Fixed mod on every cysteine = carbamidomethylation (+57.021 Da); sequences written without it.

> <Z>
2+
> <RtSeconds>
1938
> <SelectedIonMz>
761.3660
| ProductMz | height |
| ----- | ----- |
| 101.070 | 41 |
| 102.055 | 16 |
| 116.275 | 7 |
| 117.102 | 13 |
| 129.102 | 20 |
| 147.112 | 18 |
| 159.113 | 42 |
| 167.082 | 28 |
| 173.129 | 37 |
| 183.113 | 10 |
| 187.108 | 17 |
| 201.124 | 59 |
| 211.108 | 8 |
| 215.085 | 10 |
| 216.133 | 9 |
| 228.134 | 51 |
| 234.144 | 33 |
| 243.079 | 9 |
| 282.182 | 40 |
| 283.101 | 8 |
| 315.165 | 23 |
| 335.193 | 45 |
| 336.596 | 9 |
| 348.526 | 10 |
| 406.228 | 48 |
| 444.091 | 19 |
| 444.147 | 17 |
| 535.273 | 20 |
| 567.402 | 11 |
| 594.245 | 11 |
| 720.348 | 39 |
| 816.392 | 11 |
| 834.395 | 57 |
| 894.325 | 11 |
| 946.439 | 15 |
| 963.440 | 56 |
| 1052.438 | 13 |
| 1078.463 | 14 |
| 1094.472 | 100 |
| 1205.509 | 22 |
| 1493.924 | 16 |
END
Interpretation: LSVQMENGQEATSK - 0.99
Modifications: none
Chemical formula: C61H104N18O25S
Calculated mass: 1520.7141 Da
Error: +2.2 ppm
Bond coverage: 10 of 13
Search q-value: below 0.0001
Neutral mass: 1520.717 Da
Assignments:
147.11 y1
234.14 y2
335.19 y3
406.23 y4
535.27 y5
720.35 y7
834.40 y8
963.44 y9
1094.47 y10
201.12 b2
129.10 y1-H2O
216.13 y2-H2O
816.39 y8-H2O
1205.51 y11-NH3
183.11 b2-H2O
282.18 b3-H2O
173.13 a2
159.11 int(SV-CO)
187.11 int(SV)
228.13 int(VQ)
315.17 int(SVQ)
101.07 Imm-Q
102.06 Imm-E

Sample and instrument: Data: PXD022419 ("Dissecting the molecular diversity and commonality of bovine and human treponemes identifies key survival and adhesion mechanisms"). Protein cleavage by trypsin. The instrument was Q Exactive.